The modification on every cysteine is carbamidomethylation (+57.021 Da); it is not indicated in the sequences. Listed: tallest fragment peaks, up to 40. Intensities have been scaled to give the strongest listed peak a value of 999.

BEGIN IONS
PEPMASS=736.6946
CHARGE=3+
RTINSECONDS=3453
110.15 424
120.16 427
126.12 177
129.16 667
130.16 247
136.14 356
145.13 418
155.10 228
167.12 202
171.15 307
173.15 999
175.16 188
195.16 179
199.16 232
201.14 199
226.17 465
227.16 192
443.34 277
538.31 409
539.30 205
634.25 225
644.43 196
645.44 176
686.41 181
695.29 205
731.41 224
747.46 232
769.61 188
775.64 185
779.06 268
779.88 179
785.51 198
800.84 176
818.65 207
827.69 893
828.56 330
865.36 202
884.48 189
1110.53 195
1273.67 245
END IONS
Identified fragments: {"195.16": "y(3)++", "634.25": "y(5)+", "747.46": "y(6)+", "884.48": "y(7)+", "173.15": "b(2)+", "201.14": "b(4)++", "731.41": "b(13)++", "129.16": "y(1)-H2O+", "1273.67": "y(10)-H2O+", "155.10": "b(2)-H2O+", "779.06": "b(14)-H2O++", "145.13": "a(2)+", "110.15": "H immonium", "136.14": "Y immonium"}
Putative IDs:
1. TAVEDSDKAYMLHINMLEK (probable, 90%)
Mods: none | Mass error: +0.8 ppm | Share of listed intensity explained: 42% | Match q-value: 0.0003 | Precursor neutral mass: 2207.062 Da

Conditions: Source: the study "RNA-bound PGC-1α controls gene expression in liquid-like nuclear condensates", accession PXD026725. In terms of species, the sample is from Mus musculus. The digest was prepared with trypsin. Fragments were measured at unit resolution, so match them within 0.5 m/z.